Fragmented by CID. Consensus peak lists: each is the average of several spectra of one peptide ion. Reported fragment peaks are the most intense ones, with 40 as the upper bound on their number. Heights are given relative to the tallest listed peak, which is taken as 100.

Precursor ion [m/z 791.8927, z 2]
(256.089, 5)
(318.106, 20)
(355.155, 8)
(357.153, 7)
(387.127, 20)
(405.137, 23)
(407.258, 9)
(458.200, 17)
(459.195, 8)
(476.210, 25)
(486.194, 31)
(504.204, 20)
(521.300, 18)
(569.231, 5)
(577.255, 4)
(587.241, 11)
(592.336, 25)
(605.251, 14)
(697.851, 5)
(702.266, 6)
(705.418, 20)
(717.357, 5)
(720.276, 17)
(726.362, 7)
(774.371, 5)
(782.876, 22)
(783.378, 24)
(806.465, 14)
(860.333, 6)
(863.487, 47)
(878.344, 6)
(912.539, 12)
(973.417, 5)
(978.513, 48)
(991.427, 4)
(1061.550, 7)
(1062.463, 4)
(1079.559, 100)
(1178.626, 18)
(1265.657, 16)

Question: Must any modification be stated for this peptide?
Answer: Negative.

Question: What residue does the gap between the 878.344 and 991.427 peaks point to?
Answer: They sit 113.083 apart, and that matches leucine or isoleucine (L/I) (residue mass 113.084).

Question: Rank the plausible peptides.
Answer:
  MGESVTDGTLANFLK (firm)

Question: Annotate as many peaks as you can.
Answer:
407.258	y(3)
521.300	y(4)
592.336	y(5)
705.418	y(6)
806.465	y(7)
863.487	y(8)
978.513	y(9)
1079.559	y(10)
1178.626	y(11)
1265.657	y(12)
697.851	y(13)++
726.362	y(14)++
318.106	b(3)
405.137	b(4)
504.204	b(5)
605.251	b(6)
720.276	b(7)
878.344	b(9)
991.427	b(10)
1062.463	b(11)
1061.550	y(10)-H2O
717.357	y(14)-H2O++
387.127	b(4)-H2O
486.194	b(5)-H2O
587.241	b(6)-H2O
702.266	b(7)-H2O
860.333	b(9)-H2O
973.417	b(10)-H2O
476.210	a(5)
577.255	a(6)
782.876	precursor-H2O++
783.378	precursor-H2O++ M+1

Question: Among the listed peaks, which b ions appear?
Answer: b3, b4, b5, b6, b7, b9, b10 and b11.

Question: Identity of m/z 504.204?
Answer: m/z 504.204, ion b(5), the first 5 residues (MGESV), charge 1+.